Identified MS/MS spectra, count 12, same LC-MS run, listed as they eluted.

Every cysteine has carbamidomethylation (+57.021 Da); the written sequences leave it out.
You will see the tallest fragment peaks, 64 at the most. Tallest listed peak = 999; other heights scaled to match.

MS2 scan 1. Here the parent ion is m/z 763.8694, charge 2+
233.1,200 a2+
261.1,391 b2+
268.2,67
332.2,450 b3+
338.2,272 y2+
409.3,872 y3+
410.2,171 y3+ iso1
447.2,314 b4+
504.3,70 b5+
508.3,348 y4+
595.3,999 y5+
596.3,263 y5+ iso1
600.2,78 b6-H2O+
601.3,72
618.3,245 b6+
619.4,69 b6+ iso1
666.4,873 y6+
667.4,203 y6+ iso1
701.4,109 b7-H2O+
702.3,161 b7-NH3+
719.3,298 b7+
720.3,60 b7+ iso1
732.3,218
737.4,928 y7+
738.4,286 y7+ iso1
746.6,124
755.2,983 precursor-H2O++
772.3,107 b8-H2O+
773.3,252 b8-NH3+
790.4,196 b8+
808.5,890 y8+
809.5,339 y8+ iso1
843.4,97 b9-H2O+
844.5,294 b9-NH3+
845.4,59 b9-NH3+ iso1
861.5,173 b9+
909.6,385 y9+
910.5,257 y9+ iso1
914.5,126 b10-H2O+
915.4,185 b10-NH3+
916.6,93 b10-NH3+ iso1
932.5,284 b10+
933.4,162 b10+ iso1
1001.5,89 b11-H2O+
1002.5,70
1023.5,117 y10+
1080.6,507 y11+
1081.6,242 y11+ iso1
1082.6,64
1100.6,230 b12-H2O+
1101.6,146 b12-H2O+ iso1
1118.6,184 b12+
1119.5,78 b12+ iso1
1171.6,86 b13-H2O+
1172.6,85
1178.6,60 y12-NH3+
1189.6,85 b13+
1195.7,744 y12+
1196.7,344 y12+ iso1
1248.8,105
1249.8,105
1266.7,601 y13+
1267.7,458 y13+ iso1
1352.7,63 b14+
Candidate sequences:
1. M(ox)IADGNTAAASVAYR: almost certain

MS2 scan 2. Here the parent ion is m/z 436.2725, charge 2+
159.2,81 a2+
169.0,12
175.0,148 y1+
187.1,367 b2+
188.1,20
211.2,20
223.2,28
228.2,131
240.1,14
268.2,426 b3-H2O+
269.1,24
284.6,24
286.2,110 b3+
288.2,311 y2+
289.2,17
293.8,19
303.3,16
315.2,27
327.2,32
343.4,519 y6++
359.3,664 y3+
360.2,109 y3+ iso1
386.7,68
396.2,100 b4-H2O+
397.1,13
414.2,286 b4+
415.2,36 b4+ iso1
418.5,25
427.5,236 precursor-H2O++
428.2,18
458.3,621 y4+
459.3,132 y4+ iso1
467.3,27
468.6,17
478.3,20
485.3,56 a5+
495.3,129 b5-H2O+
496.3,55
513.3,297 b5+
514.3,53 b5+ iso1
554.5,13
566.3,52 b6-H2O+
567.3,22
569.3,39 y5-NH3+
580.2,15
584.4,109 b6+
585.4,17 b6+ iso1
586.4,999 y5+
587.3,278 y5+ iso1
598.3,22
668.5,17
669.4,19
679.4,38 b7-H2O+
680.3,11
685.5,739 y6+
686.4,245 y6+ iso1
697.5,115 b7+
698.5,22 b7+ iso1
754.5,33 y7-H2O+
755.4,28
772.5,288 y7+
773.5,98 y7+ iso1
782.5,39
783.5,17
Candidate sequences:
1. VSVQVALR: almost certain

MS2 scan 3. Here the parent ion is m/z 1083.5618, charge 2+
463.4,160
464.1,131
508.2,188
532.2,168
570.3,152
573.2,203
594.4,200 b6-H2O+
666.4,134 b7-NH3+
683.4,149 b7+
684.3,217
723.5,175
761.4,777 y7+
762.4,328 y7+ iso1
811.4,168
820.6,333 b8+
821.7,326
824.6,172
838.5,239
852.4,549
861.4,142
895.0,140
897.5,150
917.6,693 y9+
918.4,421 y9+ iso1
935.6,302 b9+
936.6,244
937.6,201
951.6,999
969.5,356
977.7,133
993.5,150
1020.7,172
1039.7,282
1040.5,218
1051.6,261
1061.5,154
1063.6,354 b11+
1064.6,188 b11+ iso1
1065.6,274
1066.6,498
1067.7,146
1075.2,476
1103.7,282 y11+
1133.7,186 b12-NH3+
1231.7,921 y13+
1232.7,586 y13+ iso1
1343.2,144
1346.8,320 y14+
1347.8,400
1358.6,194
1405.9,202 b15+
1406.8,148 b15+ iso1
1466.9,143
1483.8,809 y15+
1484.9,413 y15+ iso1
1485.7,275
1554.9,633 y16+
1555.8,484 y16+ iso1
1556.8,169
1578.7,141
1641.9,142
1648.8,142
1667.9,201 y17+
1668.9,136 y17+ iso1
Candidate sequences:
1. SNAILLAHDGASVGVGMGQVNR: highly likely

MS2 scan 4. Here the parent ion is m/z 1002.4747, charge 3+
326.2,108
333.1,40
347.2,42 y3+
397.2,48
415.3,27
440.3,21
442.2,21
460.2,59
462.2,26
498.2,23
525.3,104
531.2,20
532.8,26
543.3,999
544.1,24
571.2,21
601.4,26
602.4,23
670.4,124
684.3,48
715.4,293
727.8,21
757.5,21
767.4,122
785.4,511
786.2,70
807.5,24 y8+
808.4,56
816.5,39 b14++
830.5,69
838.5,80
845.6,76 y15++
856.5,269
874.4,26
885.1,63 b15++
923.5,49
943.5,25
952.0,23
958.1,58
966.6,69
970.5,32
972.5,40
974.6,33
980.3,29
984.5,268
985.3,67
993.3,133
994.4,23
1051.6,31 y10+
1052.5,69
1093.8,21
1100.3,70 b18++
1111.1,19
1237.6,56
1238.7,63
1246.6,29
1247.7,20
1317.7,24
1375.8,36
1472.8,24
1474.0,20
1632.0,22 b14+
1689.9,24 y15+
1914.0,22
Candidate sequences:
1. FLTTAHDRYPNAMIHWEDFGAANATR: highly likely

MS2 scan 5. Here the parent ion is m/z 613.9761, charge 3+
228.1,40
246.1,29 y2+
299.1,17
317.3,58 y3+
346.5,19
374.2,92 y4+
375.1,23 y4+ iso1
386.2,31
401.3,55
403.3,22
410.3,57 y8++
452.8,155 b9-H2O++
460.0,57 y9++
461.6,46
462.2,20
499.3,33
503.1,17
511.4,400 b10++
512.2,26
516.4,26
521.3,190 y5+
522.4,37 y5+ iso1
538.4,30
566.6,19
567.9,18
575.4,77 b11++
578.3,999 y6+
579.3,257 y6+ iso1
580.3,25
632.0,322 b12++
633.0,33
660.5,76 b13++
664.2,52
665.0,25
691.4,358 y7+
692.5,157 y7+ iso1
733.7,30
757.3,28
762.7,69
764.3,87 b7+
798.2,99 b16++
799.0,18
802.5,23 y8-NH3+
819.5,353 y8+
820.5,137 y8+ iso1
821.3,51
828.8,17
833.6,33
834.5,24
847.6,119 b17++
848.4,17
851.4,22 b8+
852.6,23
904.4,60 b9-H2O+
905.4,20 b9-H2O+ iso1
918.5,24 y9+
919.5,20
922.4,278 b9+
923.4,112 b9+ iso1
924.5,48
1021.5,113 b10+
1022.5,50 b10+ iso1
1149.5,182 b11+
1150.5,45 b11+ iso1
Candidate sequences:
1. TPETDGYSAVQLGFGAVK: almost certain

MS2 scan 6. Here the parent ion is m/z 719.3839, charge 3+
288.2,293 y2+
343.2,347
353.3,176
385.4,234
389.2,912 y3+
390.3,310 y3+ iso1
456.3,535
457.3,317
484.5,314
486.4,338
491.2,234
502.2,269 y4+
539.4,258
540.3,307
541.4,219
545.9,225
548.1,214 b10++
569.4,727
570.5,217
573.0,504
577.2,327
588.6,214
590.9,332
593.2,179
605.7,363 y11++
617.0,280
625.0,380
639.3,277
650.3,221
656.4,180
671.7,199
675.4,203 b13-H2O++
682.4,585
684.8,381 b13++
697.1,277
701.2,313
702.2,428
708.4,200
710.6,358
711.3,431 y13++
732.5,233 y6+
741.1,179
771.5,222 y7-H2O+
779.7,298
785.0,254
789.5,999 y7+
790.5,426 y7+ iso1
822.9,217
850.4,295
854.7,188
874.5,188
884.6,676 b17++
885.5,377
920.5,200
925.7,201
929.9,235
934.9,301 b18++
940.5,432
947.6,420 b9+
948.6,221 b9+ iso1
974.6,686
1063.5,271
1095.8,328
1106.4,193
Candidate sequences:
1. GLVAHQEVLFGSEGETLTIR: highly likely

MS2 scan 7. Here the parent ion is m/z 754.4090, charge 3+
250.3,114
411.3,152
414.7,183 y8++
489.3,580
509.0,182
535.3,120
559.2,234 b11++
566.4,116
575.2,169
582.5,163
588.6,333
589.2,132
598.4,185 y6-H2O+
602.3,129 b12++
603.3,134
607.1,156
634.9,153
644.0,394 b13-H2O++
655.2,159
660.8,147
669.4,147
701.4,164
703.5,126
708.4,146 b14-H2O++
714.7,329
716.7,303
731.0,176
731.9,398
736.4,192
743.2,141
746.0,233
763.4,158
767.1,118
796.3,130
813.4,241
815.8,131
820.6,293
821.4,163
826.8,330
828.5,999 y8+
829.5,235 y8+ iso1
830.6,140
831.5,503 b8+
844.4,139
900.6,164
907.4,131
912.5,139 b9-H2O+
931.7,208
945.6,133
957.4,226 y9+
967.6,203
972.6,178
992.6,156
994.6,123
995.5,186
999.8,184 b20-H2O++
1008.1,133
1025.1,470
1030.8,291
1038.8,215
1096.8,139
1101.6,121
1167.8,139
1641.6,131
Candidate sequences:
1. LEGAFTLVVVSSTEPDTVVAAR: highly likely

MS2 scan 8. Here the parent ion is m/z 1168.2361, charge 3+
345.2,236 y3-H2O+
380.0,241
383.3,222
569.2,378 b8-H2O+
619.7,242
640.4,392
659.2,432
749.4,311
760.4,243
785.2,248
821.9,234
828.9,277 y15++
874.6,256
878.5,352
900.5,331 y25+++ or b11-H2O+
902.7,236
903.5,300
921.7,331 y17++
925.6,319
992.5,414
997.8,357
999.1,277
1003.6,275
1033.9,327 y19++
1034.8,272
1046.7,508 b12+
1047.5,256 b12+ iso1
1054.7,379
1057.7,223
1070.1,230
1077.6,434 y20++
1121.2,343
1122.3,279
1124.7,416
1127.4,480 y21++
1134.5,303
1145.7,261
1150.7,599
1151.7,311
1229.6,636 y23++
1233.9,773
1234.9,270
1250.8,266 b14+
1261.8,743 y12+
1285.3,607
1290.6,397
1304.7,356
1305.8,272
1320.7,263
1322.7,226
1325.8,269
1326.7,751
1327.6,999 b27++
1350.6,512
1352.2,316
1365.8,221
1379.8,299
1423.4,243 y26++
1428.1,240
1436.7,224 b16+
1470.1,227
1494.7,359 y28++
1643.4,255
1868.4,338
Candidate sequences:
1. AGGAMGAAAFLQGFVSPQADWAHLDIAGPAFNESK: highly likely

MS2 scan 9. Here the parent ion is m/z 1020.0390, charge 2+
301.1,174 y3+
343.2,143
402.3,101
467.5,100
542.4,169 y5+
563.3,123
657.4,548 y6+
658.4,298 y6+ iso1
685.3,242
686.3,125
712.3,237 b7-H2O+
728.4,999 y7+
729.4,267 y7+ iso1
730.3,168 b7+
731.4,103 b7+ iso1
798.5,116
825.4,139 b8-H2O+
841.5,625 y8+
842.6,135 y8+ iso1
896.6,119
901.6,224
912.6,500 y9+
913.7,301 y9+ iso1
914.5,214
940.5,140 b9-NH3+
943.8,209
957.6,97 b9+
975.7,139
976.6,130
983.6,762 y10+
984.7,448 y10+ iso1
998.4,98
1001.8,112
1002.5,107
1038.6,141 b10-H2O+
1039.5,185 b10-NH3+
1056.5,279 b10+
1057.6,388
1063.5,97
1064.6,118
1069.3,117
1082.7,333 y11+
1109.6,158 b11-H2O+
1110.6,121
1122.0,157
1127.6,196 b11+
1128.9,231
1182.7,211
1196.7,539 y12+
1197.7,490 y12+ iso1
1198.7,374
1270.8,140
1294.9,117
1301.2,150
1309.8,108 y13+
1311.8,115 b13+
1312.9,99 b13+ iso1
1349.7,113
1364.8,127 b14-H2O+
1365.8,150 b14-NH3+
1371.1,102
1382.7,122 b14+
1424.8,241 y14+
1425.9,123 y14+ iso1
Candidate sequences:
1. SVADELDLNVAALADLQGPK: almost certain

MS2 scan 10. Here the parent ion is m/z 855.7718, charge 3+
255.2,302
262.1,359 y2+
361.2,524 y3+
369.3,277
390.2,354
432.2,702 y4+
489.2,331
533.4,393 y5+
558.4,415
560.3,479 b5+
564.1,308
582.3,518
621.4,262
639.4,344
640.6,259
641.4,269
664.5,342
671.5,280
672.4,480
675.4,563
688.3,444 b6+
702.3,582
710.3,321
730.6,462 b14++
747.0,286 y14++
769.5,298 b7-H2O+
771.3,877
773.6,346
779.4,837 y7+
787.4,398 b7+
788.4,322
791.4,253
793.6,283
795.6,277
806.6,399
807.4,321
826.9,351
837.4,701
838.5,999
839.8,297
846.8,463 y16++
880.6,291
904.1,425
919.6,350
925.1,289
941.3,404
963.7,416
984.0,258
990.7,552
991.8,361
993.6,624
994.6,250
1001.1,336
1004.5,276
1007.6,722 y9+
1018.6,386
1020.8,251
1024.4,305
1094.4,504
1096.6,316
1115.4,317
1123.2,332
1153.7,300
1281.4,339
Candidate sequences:
1. MVESLQVSAQLTATVEVDMTAVSR: almost certain

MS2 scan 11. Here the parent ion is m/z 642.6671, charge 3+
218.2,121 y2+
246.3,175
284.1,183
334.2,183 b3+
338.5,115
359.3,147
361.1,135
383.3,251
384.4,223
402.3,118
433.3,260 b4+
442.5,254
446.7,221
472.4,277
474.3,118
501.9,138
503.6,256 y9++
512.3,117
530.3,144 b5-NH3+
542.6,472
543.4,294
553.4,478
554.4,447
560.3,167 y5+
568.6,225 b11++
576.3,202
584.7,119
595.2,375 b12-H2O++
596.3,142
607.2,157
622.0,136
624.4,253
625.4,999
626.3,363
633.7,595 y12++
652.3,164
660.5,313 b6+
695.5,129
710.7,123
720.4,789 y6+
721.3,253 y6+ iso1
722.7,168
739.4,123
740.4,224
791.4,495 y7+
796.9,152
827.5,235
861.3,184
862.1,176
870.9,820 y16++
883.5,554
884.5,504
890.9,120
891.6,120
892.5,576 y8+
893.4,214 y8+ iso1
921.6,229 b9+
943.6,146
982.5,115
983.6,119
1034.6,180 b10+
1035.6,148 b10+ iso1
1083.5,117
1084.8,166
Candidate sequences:
1. SVFVNIFGGITACDQVAK: almost certain

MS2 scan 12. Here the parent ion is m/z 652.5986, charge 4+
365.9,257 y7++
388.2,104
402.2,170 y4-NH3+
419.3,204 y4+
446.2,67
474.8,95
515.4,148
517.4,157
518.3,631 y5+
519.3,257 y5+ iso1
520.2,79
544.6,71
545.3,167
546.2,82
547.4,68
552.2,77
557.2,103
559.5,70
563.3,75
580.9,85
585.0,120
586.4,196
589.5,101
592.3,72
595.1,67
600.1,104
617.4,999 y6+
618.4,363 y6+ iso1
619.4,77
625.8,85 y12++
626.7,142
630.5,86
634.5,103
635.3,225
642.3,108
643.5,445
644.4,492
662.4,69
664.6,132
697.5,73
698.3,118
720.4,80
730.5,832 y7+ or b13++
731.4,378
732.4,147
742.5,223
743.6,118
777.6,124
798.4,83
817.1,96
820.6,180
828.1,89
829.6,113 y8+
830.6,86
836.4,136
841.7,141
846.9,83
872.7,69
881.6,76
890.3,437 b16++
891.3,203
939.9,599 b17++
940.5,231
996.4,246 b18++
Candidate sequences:
1. GKHKPQYAPHVDTGDFVIVVNASK: highly likely

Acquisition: Sample: Cutibacterium granulosum DSM 20700. Enzyme: trypsin. Mass spectrometer: Orbitrap Fusion Lumos. Fragmentation method: CID. Fragment tolerance: 0.5 m/z.